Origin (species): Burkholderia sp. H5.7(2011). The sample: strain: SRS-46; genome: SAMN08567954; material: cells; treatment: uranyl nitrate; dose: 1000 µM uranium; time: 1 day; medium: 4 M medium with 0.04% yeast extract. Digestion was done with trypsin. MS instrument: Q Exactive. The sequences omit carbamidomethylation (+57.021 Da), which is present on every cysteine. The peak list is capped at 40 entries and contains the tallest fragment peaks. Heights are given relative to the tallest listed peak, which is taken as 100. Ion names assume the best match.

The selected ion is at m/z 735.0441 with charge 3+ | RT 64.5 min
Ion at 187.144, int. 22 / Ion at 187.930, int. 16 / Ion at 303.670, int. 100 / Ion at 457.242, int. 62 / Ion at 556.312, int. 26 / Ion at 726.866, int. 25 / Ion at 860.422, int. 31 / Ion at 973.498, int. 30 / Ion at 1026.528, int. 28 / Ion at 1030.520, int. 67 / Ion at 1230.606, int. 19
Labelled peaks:
457.242 → y3
556.312 → y4
860.422 → b7
973.498 → b8
1026.528 → y8
1030.520 → b9
1230.606 → y10
Peptide: WRETSLSLGFENQVVFYK (0.90)
Formula: C103H151N25O29; Precursor mass error: -0.2 ppm; Matched intensity: 62%; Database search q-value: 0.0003; Order not fixed by the main ion series: W1-S7, E11-V14, F16-K18